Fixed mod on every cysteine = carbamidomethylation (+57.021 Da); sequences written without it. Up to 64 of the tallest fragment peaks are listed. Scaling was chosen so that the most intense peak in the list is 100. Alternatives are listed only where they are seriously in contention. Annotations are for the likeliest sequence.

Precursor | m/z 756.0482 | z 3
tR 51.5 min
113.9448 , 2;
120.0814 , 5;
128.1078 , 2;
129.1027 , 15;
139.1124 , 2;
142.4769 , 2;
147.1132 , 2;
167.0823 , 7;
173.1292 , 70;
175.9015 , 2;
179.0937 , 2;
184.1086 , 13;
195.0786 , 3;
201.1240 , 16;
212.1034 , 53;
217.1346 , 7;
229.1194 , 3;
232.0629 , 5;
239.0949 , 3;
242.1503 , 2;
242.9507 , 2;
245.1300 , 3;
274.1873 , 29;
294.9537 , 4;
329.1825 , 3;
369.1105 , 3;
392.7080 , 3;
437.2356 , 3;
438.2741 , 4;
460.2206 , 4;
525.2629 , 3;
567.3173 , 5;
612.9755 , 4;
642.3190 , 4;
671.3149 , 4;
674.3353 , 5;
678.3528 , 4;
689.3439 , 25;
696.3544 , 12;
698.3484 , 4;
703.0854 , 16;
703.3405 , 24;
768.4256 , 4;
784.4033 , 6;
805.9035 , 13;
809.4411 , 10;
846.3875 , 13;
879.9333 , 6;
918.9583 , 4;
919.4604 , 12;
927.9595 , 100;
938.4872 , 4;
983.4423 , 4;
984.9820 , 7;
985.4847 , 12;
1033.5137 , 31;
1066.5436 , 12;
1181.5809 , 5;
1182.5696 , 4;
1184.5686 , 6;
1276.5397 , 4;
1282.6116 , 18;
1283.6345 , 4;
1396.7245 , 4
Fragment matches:
147.1132  y1 +K
438.2741  y3 +YK
567.3173  y4 +E
696.3544  y5 +E
809.4411  y6 +L
938.4872  y7 +E
1066.5436  y8 +Q
1181.5809  y9 +D
1282.6116  y10 +T
698.3484  y11^2 +L
805.9035  y13^2 +SQ
927.9595  y15^2 +PF
984.9820  y16^2 +N
1033.5137  y17^2 +P
201.1240  b2 +TV
129.1027  y1-H2O
678.3528  y5-H2O
525.2629  y8-NH3^2
689.3439  y11-H2O^2
918.9583  y15-H2O^2
919.4604  y15-NH3^2
1182.5696  b11-H2O
173.1292  a2
184.1086  int(PN-CO)
212.1034  int(PN)
217.1346  int(PF-CO)
242.1503  int(QL)
245.1300  int(PF)
329.1825  int(SQL)
460.2206  int(PFSQ)
671.3149  int(PNPFSQ)
120.0814  immonium F
985.4847  y16^2 iso1
Ranking:
  TVPNPFSQLTDQELEEYKK (0.99)
Chemical formula: C101H156N24O35 | Calculated monoisotopic mass: 2265.1165 Da | Bonds covered: 14 of 18 | Protein match: Beta-adducin (ADD2, P35612) | Position in protein: 552-570 | Organism: Homo sapiens | Order not fixed by the main ion series: T1-V2, P5-F6, S7-Q8, Y17-K18

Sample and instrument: Sample species: Homo sapiens. Fragmentation by HCD.